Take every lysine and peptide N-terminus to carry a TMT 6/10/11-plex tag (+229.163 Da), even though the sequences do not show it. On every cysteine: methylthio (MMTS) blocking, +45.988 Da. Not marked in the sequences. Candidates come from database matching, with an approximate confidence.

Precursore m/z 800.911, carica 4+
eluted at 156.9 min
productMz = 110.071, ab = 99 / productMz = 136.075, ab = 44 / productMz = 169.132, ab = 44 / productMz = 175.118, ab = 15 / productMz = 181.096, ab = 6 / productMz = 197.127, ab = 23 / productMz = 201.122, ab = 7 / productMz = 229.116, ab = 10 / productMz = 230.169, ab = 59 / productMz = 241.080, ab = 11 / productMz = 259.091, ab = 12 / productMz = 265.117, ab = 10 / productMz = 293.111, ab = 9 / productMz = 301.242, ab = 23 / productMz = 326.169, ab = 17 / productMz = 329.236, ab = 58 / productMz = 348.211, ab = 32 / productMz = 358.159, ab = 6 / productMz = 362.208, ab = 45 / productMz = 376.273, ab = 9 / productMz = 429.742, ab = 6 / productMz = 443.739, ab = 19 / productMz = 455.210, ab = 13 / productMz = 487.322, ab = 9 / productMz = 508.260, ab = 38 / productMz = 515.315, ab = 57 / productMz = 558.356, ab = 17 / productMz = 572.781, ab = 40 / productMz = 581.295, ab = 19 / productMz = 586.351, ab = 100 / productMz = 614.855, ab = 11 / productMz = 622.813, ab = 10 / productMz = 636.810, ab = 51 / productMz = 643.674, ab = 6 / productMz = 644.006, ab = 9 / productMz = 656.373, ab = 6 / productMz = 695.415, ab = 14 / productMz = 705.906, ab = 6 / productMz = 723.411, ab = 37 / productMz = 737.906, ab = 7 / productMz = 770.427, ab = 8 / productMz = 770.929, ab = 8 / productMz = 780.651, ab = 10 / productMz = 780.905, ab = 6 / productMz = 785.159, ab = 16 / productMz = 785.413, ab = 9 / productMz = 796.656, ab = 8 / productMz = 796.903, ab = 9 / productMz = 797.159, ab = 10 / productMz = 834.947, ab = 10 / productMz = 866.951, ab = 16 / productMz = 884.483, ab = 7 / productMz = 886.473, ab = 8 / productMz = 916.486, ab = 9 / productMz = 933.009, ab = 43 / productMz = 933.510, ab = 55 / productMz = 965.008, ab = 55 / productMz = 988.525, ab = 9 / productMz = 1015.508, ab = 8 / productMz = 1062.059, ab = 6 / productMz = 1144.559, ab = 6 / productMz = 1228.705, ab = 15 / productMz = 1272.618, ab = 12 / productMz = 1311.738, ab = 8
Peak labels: y1 +R = 175.118, y8 = 1228.705, y8++ = 614.855, y10++ +VM(ox) = 737.906, y12++ +EE = 866.951, y13++ +V = 916.486, y14++ +P = 965.008, y14+++ = 643.674, b1 +V = 329.236, b2 +W = 515.315, b3 +A = 586.351, b4 +H = 723.411, b4++ = 362.208, b5 +Y = 886.473, b5++ = 443.739, b6 +E = 1015.508, b6++ = 508.260, b7 +E = 1144.559, b7++ = 572.781, b8 +Q = 1272.618, b8++ = 636.810, y9-CH4SO = 1311.738, y10-CH4SO++ = 705.906, y12-CH4SO++ = 834.947, y13-CH4SO++ = 884.483, y14-CH4SO++ = 933.009, a1 = 301.242, a2 = 487.322, a3 = 558.356, a4 = 695.415, precursor-NH3++++ = 796.656, int PV-CO = 169.132, int PV = 197.127, int VE-CO = 201.122, int VE = 229.116, int EE-H2O = 241.080, int EE = 259.091, int YE-CO = 265.117, int YE = 293.111, int PVE = 326.169, int VEE = 358.159, int PVEE = 455.210, immonium H = 110.071, immonium Y = 136.075, intact tag = 230.169, y14+++ 13C = 644.006, precursor-NH3++++ 13C = 796.903, precursor-NH3++++ 13C2 = 797.159, y14-CH4SO++ 13C = 933.510
Candidate sequences:
#1 VWAHYEEQPVEEVM(ox)PVLEEKER: high
PTMs: oxidation on M14
Elemental formula: C138[13C]8H224N32[15N]2O44S
Monoisotopic mass: 3199.6265 Da
Intensity explained: 88%
Cleavages seen: 13 of 21
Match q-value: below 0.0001
From protein: Staphylococcal nuclease domain-containing protein 1 (Snd1, Q66X93)
Measured neutral mass: 3199.615 Da
Order taken from the database: V13-M14, P15-E21

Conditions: Species listed for the study: Mus musculus and Rattus norvegicus. The protein sample was treated with trypsin for digestion. The mass spectrometer used for acquisition was Q Exactive HF.